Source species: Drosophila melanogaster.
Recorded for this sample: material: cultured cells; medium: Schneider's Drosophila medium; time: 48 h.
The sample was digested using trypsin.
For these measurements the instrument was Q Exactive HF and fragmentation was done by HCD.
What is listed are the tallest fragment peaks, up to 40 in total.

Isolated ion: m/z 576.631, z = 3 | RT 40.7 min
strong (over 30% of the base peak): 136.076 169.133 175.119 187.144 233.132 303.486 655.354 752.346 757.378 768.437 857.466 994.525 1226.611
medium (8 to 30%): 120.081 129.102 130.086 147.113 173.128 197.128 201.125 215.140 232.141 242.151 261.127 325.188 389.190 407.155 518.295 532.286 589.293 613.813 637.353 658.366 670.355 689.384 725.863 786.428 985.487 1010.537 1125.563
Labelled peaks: 175.12 [y1+ +R] | 518.30 [y4+ +TIE] | 655.35 [y5+ +H] | 768.44 [y6+ +I] | 1010.54 [y8+ +NQ] | 1125.56 [y9+ +D] | 1226.61 [y10+ +T] | 613.81 [y10++] | 670.36 [y11++ +L] | 261.13 [b2+ +M[+15.9949]L] | 389.19 [b3+ +Q] | 725.86 [y12-NH3++] | 197.13 [b2-CH4SO+] | 325.19 [b3-CH4SO+] | 233.13 [a2+] | 187.14 [int LT-CO] | 215.14 [int LT] | 242.15 [int LQ]
Plausible peptides:
* M[+15.9949]LQLTDNQIHTIER (confident)
Modifications: oxidation on M1
Theoretical neutral mass: 1726.8672 Da
Intensity explained: 53%
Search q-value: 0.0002
Precursor neutral mass: 1726.871 Da
Residues the ladder does not order: M1-L2, N7-Q8, T11-E13